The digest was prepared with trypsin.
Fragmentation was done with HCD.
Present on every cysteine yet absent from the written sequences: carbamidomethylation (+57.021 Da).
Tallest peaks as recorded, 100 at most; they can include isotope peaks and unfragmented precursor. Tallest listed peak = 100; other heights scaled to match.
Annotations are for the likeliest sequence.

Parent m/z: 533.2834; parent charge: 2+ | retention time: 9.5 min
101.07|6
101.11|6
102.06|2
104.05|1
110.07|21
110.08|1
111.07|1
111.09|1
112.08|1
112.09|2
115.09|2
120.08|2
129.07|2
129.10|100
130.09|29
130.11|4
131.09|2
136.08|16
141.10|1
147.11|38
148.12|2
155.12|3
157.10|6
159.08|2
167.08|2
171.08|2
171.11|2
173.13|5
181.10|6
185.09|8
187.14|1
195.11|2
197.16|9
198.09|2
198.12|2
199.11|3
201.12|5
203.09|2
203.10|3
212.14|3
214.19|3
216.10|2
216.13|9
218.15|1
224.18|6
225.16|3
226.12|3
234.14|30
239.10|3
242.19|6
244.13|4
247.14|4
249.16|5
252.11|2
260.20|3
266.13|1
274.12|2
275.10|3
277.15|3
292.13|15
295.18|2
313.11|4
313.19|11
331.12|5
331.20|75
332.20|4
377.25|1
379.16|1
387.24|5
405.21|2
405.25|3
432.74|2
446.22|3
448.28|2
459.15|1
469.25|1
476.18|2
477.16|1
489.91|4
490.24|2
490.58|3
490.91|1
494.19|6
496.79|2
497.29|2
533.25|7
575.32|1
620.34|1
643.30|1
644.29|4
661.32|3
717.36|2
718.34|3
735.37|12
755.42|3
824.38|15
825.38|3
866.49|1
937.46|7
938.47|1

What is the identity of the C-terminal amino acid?
K, lysine.

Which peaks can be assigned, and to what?
147.11 = y1, 234.14 = y2, 331.20 = y3, 446.22 = y4, 661.32 = y6, 824.38 = y7, 937.46 = y8, 242.19 = b2, 405.25 = b3, 620.34 = b5, 735.37 = b6, 129.10 = y1-H2O, 130.09 = y1-NH3, 216.13 = y2-H2O, 313.19 = y3-H2O, 643.30 = y6-H2O, 644.29 = y6-NH3, 224.18 = b2-H2O, 225.16 = b2-NH3, 387.24 = b3-H2O, 717.36 = b6-H2O, 718.34 = b6-NH3, 101.11 = a1, 214.19 = a2, 377.25 = a3, 157.10 = internal PS-CO, 167.08 = internal PS-H2O, 185.09 = internal PS, 198.09 = internal QS-H2O, 216.10 = internal QS, 249.16 = internal LY-CO, 277.15 = internal LY, 292.13 = internal YQ, 313.11 = internal QSD-H2O, 331.12 = internal QSD, 379.16 = internal YQS, 405.21 = internal LYQ, 494.19 = internal YQSD, 101.07 = Imm-Q, 136.08 = Imm-Y, 130.11 = y1-H2O isotope, 131.09 = y1-NH3 isotope, 148.12 = y1 isotope, 332.20 = y3 isotope, 825.38 = y7 isotope, 938.47 = y8 isotope

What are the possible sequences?
- KLYQSDPSK | confident